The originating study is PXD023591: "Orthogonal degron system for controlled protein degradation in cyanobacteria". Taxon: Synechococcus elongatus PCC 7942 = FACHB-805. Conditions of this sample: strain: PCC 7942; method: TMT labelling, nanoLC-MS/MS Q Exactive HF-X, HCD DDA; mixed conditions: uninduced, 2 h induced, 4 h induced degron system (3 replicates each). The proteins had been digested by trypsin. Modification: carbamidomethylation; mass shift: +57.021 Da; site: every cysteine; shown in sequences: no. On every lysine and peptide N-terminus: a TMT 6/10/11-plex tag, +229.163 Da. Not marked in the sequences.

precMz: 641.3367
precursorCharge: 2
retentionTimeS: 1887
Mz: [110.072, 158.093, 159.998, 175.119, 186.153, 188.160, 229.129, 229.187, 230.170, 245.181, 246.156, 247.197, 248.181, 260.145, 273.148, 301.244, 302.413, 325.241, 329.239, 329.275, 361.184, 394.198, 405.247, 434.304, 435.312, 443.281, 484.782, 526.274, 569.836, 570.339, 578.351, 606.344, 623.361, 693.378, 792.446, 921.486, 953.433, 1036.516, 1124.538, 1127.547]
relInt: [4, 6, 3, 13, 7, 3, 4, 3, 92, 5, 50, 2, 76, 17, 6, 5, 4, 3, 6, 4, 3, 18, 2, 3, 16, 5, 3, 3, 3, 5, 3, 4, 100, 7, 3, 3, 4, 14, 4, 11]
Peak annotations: 230.17: tag ion, 246.16: y2, 1036.52: b7, 175.12: y1, 693.38: b4, 329.24: b1, 158.09: y1-NH3, 301.24: a1, 443.28: b2, 606.34: b3, 229.13: y2-NH3, 953.43: y8, 921.49: b6, 578.35: a3, 361.18: y3, 792.45: b5
ID: VNYSVEDAR 99%
Formula: C52[13C]4H89N14[15N]O19 | Theoretical neutral mass: 1280.6564 Da | Intensity explained: 42% | Bond coverage: 8 of 8 | Source protein: DNA-directed RNA polymerase subunit alpha (rpoA, Q31L30) | Position in protein: 175-183 | Protein's organism: Synechococcus elongatus | Precursor neutral mass: 1280.659 Da | Order taken from the database: none